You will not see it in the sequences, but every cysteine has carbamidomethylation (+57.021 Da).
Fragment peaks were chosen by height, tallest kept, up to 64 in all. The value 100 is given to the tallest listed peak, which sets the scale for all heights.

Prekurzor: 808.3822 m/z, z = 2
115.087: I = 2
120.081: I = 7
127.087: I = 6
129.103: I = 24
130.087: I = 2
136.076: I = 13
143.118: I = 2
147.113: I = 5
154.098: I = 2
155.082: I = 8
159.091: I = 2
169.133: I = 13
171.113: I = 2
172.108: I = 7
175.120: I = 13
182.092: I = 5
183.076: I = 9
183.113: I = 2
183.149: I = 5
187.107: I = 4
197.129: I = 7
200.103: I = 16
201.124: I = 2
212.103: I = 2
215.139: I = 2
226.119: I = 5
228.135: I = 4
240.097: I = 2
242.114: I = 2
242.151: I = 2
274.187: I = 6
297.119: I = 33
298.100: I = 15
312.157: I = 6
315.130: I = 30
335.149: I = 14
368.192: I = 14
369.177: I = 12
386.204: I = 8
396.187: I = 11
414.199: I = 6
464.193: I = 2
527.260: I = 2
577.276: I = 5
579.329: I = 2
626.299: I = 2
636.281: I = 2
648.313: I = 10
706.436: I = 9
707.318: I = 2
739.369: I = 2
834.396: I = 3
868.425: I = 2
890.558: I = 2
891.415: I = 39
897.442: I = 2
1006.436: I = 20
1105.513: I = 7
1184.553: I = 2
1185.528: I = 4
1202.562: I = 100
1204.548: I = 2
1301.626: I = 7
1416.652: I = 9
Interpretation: QADVPVDGWALECR
Certainty: 99%
Theoretical neutral mass: 1614.7460 Da
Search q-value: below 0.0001
Protein: Propionyl-CoA carboxylase alpha chain, mitochondrial (DPMN_138067, A0A9D4JEA1)
Taxon: Dreissena polymorpha
Order not fixed by the main ion series: Q1-A2
Annotated peaks: Imm-W (159.091), internal VP-CO (169.133), a2 (172.108), y1 (175.120), b2-H2O (182.092), b2-NH3 (183.076), internal VP (197.129), b2 (200.103), b3-H2O (297.119), b3-NH3 (298.100), internal DVP (312.157), b3 (315.130), y2 (335.149), internal PVDG (369.177), a4 (386.204), b4-H2O (396.187), b4 (414.199), y3 (464.193), y4 (577.276), y5 (648.313), y6 (834.396), y7 (891.415), y8 (1006.436), y9 (1105.513), y10-H2O (1184.553), y10-NH3 (1185.528), y10 (1202.562), y11 (1301.626), y12 (1416.652)

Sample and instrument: Organism: Dreissena polymorpha. The protease used was trypsin. MS instrument: Q Exactive HF.